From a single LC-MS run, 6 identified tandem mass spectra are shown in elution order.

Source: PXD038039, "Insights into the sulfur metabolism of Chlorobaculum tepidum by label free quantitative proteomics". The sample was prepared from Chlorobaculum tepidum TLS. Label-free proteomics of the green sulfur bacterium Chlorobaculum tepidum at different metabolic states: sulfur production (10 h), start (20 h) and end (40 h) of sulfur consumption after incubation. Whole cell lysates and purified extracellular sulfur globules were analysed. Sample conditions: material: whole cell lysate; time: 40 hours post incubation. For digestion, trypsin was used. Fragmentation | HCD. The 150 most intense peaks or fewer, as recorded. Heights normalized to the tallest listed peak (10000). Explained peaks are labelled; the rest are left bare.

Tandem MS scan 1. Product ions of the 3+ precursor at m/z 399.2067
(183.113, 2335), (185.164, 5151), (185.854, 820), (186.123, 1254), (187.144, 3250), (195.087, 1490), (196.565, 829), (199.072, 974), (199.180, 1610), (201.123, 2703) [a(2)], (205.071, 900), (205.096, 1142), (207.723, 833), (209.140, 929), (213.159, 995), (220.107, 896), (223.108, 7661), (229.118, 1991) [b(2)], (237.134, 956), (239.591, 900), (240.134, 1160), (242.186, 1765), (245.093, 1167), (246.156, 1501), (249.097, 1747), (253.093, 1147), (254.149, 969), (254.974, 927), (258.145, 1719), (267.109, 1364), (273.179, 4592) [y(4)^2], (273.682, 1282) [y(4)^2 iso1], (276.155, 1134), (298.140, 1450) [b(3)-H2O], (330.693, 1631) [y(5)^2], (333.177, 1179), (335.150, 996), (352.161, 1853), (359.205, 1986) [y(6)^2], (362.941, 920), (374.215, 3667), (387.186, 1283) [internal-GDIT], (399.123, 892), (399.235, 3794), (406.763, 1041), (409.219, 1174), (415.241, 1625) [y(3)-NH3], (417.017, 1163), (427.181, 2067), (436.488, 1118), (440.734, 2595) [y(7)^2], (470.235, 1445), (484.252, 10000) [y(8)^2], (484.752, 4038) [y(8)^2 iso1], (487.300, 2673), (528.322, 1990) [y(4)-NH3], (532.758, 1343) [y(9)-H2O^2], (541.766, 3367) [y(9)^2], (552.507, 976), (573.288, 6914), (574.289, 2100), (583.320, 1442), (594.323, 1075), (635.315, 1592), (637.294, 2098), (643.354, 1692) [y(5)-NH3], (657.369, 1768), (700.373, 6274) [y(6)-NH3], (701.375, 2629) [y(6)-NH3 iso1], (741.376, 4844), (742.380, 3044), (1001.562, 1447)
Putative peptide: IDSYGDITRR
Certainty: almost certain
Formula: C50H82N16O18
Monoisotopic mass: 1194.5993 Da
Probably co-isolated: VHDVDAAIQAR/3 at m/z 398.88, with 237.134 b(2), 246.156 y(2), 352.161 b(3), 374.215 y(3), 487.300 y(4), 637.294 b(6)

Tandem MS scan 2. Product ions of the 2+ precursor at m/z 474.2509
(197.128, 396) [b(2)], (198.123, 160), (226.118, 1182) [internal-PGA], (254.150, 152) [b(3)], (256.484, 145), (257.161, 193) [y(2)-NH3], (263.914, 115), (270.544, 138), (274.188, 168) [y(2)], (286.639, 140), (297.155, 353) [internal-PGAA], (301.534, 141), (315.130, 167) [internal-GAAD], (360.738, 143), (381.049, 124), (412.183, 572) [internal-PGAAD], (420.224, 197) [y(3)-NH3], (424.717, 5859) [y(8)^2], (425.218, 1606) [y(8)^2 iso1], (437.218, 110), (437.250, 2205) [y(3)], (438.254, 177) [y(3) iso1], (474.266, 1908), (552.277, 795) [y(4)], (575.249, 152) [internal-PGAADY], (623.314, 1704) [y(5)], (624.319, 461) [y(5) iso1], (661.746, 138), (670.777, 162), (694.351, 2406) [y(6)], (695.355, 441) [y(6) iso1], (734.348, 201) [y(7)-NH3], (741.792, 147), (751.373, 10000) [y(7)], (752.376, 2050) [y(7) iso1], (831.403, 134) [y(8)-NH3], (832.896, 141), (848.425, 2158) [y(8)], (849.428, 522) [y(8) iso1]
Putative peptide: VPGAADYVR
Certainty: almost certain
Formula: C42H66N12O13
Monoisotopic mass: 946.4872 Da

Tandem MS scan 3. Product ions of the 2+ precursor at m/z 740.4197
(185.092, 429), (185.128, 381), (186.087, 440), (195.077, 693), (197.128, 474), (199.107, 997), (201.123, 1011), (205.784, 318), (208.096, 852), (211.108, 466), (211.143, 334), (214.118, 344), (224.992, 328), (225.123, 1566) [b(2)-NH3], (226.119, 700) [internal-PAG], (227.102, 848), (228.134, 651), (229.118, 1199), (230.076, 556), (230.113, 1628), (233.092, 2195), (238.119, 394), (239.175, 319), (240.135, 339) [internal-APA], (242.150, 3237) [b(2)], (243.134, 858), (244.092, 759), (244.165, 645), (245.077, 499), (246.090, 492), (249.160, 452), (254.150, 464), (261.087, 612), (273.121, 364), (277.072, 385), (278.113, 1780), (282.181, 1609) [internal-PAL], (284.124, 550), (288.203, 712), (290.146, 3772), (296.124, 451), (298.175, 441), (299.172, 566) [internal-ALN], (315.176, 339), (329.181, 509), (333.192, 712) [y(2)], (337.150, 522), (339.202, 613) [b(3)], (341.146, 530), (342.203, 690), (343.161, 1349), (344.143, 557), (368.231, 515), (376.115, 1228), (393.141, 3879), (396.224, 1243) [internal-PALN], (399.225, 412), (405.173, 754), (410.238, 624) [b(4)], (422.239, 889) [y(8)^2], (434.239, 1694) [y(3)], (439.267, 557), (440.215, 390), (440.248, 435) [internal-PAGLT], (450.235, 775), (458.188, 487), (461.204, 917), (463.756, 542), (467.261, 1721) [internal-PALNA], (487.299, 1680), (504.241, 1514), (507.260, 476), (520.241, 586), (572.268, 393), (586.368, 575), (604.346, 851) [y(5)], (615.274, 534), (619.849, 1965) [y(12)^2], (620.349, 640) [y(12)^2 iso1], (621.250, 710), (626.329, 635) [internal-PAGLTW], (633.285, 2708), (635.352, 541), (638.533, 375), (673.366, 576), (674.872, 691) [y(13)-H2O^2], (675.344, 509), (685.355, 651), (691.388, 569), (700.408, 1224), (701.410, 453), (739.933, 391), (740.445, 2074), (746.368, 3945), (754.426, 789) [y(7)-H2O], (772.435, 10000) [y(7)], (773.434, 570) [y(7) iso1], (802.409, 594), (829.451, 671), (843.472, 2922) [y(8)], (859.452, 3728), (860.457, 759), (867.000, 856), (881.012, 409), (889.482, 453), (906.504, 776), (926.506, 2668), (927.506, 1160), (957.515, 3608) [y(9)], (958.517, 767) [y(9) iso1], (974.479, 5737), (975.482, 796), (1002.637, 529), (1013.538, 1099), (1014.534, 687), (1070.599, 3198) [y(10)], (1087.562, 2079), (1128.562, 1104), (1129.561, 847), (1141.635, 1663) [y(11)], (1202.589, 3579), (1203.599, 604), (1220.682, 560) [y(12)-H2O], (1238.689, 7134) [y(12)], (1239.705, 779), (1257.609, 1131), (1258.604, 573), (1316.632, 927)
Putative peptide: IQPALNAPAGLTWK
Certainty: almost certain
Formula: C69H110N18O18
Monoisotopic mass: 1478.8245 Da
Probably co-isolated: YNDLDLLEVDDR/2 at m/z 740.35, with 278.113 b(2), 290.146 y(2), 393.141 b(3), 405.173 y(3), 504.241 y(4), 621.250 b(5), 633.285 y(5), 746.368 y(6), 859.452 y(7), 974.479 y(8), 1087.562 y(9), 1202.589 y(10), 1316.632 y(11)

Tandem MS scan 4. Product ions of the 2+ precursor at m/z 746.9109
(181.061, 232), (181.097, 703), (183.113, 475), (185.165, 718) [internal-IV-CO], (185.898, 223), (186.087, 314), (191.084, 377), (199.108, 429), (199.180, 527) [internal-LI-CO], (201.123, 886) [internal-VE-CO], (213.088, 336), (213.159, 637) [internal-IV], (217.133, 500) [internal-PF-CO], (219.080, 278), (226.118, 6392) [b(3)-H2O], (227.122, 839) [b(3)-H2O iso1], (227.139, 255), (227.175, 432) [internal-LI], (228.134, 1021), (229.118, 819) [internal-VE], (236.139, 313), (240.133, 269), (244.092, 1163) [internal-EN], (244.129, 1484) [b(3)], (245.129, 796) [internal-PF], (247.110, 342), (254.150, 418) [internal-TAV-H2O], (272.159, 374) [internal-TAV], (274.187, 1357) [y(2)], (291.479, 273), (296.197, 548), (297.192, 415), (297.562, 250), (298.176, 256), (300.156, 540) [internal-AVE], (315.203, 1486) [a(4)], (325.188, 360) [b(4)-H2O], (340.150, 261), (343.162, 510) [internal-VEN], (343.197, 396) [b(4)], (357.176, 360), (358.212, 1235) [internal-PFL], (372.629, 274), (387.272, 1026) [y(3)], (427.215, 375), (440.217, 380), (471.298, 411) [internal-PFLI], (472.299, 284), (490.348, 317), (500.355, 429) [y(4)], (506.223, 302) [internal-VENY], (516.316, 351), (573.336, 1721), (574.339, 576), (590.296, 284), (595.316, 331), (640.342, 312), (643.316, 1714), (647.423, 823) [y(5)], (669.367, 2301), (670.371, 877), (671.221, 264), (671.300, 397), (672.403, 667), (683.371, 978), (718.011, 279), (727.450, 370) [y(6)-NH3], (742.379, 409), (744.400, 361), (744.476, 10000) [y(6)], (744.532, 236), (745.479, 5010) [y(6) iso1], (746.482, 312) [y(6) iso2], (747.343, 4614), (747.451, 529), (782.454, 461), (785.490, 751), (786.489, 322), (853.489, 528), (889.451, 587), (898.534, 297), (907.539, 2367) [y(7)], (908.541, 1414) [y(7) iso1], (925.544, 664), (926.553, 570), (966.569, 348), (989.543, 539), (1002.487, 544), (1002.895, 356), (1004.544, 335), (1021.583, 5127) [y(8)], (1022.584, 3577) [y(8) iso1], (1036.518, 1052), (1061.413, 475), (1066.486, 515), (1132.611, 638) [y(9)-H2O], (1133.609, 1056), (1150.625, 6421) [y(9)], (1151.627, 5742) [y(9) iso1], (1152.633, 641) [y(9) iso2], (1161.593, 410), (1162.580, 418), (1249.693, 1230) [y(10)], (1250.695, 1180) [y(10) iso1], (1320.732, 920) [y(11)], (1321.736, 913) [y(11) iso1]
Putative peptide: ATAVENYPFLIVR
Certainty: almost certain
Formula: C70H109N17O19
Monoisotopic mass: 1491.8086 Da
Probably co-isolated: LNEM(ox)GM(ox)LVGEIVR/2 at m/z 746.88, with 228.134 b(2), 357.176 b(3), 516.316 y(4), 573.336 y(5), 672.403 y(6), 785.490 y(7), 989.543 y(9)

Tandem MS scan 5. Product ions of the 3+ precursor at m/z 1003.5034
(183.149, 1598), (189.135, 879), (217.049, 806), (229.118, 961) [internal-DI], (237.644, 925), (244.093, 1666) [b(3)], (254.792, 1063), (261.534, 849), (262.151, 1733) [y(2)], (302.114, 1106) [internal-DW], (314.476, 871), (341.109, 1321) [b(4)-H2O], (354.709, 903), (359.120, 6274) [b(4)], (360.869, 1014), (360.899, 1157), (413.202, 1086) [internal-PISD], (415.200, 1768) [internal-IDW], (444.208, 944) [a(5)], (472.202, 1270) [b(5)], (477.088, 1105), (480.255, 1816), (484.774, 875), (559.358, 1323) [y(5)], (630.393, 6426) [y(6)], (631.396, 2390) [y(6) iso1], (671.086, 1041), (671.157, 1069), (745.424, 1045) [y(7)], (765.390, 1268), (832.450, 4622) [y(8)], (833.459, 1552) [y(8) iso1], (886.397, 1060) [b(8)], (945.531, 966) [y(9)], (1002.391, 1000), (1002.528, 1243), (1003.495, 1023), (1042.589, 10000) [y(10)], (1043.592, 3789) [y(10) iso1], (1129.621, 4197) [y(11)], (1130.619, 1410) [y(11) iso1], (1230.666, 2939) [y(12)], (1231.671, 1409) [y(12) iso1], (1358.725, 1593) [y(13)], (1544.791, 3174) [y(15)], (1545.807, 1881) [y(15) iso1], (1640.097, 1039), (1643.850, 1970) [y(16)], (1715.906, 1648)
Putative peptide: DGADIDWILTGHAVGEQTSPISDALALSR
Certainty: almost certain
Formula: C130H206N36O46
Monoisotopic mass: 3007.4887 Da

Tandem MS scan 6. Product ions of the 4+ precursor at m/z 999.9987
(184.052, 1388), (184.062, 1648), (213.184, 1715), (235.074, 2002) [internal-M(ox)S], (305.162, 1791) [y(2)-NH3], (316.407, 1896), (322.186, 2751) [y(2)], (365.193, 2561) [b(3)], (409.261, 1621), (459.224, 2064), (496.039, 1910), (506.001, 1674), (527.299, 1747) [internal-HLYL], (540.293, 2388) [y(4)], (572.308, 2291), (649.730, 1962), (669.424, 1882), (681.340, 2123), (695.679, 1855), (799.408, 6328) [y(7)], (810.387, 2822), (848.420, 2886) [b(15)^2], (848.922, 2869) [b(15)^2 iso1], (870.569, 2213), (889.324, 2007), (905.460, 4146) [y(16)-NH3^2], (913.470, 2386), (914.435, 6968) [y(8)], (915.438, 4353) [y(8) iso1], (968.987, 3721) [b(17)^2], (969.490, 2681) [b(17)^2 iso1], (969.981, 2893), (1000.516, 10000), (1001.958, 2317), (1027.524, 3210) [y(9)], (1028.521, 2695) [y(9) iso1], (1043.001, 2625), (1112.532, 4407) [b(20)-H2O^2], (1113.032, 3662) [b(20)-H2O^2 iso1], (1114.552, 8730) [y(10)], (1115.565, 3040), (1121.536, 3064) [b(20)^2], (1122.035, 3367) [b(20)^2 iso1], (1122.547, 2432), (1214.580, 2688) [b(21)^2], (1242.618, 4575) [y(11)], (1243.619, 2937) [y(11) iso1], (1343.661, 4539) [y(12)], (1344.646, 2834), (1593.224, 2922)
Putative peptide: LNHQVNFEAASAHLYLQM(ox)SAWLLTQSLDSTAAFFR
Certainty: highly likely
Formula: C181H270N48O53S
Monoisotopic mass: 3995.9629 Da